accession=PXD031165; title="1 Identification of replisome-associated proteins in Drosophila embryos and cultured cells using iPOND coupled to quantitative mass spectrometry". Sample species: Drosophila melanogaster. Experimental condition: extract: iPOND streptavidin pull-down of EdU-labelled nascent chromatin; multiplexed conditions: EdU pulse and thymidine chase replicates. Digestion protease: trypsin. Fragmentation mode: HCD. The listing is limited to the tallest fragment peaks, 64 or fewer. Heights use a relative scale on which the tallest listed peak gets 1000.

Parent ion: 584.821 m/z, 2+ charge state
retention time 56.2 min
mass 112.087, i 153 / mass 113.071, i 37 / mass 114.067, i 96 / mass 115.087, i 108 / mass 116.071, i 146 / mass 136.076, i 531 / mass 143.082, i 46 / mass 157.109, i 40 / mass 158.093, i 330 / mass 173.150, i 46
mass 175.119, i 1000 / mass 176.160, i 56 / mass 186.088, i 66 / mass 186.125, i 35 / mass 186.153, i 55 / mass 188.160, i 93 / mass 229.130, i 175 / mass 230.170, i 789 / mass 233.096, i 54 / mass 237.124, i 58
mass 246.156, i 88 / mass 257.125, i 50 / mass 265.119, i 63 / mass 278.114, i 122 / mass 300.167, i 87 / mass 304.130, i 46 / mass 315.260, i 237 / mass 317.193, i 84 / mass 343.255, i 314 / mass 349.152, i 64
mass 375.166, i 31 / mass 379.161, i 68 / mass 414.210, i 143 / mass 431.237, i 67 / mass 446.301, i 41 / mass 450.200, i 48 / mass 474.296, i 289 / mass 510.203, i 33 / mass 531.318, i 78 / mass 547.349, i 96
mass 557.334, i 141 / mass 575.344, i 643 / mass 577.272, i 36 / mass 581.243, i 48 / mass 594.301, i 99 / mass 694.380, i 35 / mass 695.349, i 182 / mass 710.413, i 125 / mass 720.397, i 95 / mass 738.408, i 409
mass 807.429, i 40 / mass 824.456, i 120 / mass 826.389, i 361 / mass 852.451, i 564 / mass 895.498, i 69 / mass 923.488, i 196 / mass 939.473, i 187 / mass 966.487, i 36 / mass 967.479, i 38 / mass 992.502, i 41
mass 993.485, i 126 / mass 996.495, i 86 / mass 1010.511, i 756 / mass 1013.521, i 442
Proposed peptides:
1. [+229.1629]-LMTYNAAR, probability 99%
PTMs: a TMT 6/10/11-plex tag on the N-terminus
Calculated mass: 1167.6273 Da
Backbone bonds with an ion: 7 of 7
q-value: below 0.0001
Order not fixed by the main ion series: none
Annotation:
  175.119 y1
  246.156 y2
  317.193 y3
  431.237 y4
  594.301 y5
  695.349 y6
  826.389 y7
  343.255 b1
  474.296 b2
  575.344 b3
  738.408 b4
  852.451 b5
  923.488 b6
  157.109 y1-H2O
  158.093 y1-NH3
  229.130 y2-NH3
  300.167 y3-NH3
  414.210 y4-NH3
  577.272 y5-NH3
  557.334 b3-H2O
  720.397 b4-H2O
  315.260 a1
  446.301 a2
  547.349 a3
  710.413 a4
  824.456 a5
  895.498 a6
  115.087 int AA-CO
  143.082 int AA
  186.088 int NA
  233.096 int MT
  237.124 int TY-CO
  257.125 int NAA
  265.119 int TY
  278.114 int YN
  349.152 int YNA
  379.161 int TYN
  450.200 int TYNA
  510.203 int MTYN
  112.087 Imm-R-NH3
  136.076 Imm-Y
  230.170 tag ion